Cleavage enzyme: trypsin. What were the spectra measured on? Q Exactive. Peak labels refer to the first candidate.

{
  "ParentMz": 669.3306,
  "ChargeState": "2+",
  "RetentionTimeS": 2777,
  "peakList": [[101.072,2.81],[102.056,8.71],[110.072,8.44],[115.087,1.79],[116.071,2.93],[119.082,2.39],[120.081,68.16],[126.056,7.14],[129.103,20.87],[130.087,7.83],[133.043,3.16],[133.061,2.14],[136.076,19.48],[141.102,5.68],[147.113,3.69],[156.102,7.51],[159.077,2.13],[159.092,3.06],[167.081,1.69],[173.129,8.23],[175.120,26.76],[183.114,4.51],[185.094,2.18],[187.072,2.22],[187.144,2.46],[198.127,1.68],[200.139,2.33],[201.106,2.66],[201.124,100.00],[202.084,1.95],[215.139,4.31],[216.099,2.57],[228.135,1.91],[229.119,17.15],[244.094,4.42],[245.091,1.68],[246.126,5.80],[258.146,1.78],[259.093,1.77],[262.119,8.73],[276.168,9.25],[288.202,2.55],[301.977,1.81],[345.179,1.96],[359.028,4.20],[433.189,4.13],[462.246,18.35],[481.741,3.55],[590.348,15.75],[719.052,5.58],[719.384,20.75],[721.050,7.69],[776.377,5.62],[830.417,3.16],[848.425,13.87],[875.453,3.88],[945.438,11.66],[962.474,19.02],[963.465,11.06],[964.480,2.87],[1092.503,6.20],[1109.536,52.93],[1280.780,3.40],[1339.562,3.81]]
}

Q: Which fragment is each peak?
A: 175.120 [y1] | 276.168 [y2] | 462.246 [y3] | 590.348 [y4] | 719.384 [y5] | 848.425 [y6] | 962.474 [y7] | 481.741 [y7++] | 1109.536 [y8] | 229.119 [b2] | 830.417 [y6-H2O] | 945.438 [y7-NH3] | 1092.503 [y8-NH3] | 201.124 [a2] | 216.099 [NE-CO internal] | 244.094 [NE internal] | 258.146 [EK internal] | 259.093 [EE internal] | 262.119 [FN internal] | 102.056 [E immonium] | 120.081 [F immonium] | 159.092 [W immonium]

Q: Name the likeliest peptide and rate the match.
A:
* DIFNEEKWTR	very high, 99%